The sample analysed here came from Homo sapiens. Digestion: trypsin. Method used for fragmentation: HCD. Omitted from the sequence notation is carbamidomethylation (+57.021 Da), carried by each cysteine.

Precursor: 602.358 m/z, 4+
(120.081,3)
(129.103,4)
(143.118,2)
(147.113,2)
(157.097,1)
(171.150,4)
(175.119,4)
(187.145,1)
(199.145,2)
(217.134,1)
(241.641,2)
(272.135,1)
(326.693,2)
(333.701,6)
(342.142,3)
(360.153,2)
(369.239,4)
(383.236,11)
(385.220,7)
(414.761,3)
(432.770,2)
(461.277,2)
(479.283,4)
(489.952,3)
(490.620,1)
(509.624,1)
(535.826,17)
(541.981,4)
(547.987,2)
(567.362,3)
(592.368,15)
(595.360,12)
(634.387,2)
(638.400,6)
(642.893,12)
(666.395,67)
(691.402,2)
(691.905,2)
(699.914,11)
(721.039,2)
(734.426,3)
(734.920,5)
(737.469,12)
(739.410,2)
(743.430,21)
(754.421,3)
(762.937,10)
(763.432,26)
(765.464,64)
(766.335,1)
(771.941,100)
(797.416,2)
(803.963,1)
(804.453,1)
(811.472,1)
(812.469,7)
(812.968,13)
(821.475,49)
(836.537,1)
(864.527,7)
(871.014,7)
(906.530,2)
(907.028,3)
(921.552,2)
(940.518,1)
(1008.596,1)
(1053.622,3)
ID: DRLPLAVVGSNTIIEVNGKRVR [99%]
Modifications: none
Formula: C104H184N34O31
Calculated mass: 2405.3867 Da
Neutral mass: 2405.403 Da
Order taken from the database: D1-R2, V16-V21
Annotated peaks:
internal-VG-CO: 129.103
internal-VG: 157.097
internal-VV-CO: 171.150
y1: 175.119
internal-VV: 199.145
b4(2+): 241.641
b2: 272.135
b6(2+): 333.701
internal-GSNT: 360.153
b7(2+): 383.236
b3: 385.220
y7(2+): 414.761
b8(2+): 432.770
b9(2+): 461.277
y8(2+): 479.283
y9(2+): 535.826
y15(3+): 547.987
a5: 567.362
y10(2+): 592.368
b5: 595.360
a6: 638.400
y11(2+): 642.893
b6: 666.395
y12-NH3(2+): 691.402
y12-NH3(2+) iso1: 691.905
y12(2+): 699.914
y13-H2O(2+): 734.426
y13-NH3(2+): 734.920
a7: 737.469
y13(2+): 743.430
y14-H2O(2+): 762.937
y14-NH3(2+): 763.432
b7: 765.464
y14(2+): 771.941
y15-H2O(2+): 812.469
y15-NH3(2+): 812.968
y15(2+): 821.475
a8: 836.537
b8: 864.527
y16(2+): 871.014
y17(2+): 906.530
y17(2+) iso1: 907.028
b9: 921.552
y9-NH3: 1053.622